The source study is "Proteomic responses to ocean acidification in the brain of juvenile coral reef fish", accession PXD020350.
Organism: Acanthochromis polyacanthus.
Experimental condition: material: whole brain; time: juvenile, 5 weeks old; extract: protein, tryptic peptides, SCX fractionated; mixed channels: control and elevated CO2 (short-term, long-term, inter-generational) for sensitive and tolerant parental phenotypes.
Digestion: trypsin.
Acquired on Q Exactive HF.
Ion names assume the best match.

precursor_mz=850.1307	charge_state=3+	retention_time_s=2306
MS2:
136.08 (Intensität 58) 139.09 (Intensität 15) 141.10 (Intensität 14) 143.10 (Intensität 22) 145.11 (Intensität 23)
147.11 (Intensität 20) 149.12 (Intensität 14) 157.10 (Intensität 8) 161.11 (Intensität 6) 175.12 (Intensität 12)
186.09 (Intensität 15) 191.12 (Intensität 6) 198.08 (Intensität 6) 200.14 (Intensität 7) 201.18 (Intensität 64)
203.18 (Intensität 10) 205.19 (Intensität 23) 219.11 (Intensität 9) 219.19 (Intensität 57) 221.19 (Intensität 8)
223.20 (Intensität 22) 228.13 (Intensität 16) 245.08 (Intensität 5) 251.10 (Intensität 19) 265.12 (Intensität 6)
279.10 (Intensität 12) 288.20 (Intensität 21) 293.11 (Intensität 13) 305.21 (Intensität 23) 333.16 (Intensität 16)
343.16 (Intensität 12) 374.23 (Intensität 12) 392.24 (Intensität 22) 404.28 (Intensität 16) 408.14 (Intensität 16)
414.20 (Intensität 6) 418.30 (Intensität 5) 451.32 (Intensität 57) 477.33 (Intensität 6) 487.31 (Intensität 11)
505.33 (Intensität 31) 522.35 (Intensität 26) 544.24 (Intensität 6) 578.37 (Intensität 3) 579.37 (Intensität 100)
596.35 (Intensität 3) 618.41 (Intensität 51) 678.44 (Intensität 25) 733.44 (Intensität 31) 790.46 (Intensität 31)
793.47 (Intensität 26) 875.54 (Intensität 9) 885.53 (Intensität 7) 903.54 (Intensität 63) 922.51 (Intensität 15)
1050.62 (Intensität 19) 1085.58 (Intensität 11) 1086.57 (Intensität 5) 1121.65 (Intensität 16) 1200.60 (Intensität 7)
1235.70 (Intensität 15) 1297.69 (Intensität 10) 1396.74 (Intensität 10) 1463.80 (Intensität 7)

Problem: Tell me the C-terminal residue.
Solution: Lysine, symbol K.

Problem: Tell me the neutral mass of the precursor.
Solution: 2547.370 Da, which is the difference m/z − 1.00728 multiplied by 3.

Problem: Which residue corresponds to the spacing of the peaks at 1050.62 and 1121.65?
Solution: The match is alanine (A): gap 71.03, residue mass 71.04.

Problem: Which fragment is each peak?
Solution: 579.37 -> y3, 903.54 -> b6, 136.08 -> immonium Y, 451.32 -> y1, 618.41 -> b3, 733.44 -> b4, 790.46 -> b5, 505.33 -> b2, 522.35 -> y2, 793.47 -> y5, 678.44 -> y4, 305.21 -> cleaved tag, 392.24 -> b1, 1050.62 -> b7, 251.10 -> internal-DY-CO, 408.14 -> internal-DYE, 1121.65 -> b8, 228.13 -> internal-NL, 333.16 -> internal-FAN, 922.51 -> y6, 186.09 -> internal-AN, 1235.70 -> b9, 293.11 -> internal-YE, 279.10 -> internal-DY, 343.16 -> internal-NLD, 487.31 -> b2-H2O, 1085.58 -> y7, 219.11 -> internal-FA, 875.54 -> a6, 157.10 -> internal-VG, 1463.80 -> b11, 200.14 -> internal-NL-CO, 885.53 -> b6-H2O, 1200.60 -> y8, 265.12 -> internal-YE-CO, 477.33 -> a2, 414.20 -> internal-ANLD, 191.12 -> internal-FA-CO, 245.08 -> internal-ED

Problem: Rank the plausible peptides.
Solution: (+304.21)-SIIN(+0.98)GIFANLDYEDVGAK(+304.21)
Match probability: 99%

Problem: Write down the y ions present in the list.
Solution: y1, y2, y3, y4, y5, y6, y7 and y8.

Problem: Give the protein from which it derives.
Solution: Hemoglobin beta embryonic-2 (A0A3Q1EXF3), residues 10 to 27.

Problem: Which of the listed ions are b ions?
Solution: b1, b2, b3, b4, b5, b6, b7, b8, b9 and b11.

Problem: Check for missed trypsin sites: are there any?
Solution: No.